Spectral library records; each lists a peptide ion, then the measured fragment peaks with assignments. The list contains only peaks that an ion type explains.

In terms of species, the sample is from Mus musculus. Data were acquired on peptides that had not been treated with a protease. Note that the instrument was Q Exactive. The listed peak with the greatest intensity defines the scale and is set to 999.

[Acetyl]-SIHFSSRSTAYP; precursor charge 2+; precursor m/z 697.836
102.055 55 a1
110.071 849 Imm-H
116.070 448 y1
120.081 269 Imm-F
136.075 476 Imm-Y
279.134 148 y2
380.190 247 b3
514.249 57 b9-H2O^2
523.253 126 b9^2
527.260 63 b4
868.412 222 y8
1015.478 635 y9
1098.528 229 b10-H2O
1116.531 999 b10
1152.544 410 y10
1279.592 858 b11
1394.658 515 precursor
Confidence in the match: secure, 98%

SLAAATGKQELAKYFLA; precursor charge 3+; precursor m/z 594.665
115.087 47 internal-AA-CO
120.081 59 Imm-F
136.076 51 Imm-Y
143.082 66 internal-AA
173.093 22 internal-AT
173.129 999 a2
201.123 452 b2
203.140 55 y2
214.118 30 internal-AAA
233.165 32 internal-FL-CO
254.150 16 b3-H2O
261.160 43 internal-FL
272.160 180 b3
283.144 48 internal-YF-CO
287.171 23 internal-TGK
311.139 78 internal-YF
315.166 18 internal-AAAT
325.188 29 b4-H2O
343.196 45 b4
396.224 19 b5-H2O
414.234 15 b5
424.222 26 internal-YFL
439.236 19 internal-KYF
510.271 16 internal-AKYF
552.318 91 internal-KYFL
641.366 54 y5
675.872 28 y12-H2O^2
684.879 41 y12^2
712.402 76 y6
746.914 33 y14-H2O^2
747.405 32 y14-NH3^2
954.524 26 y8
957.498 36 b10
1065.557 34 y9-NH3
1351.734 113 y12-NH3
1421.770 42 y13-H2O
1432.775 31 b14
1439.792 124 y13
1510.821 139 y14
1579.845 33 b15
1581.863 415 y15
Confidence in the match: secure, 99%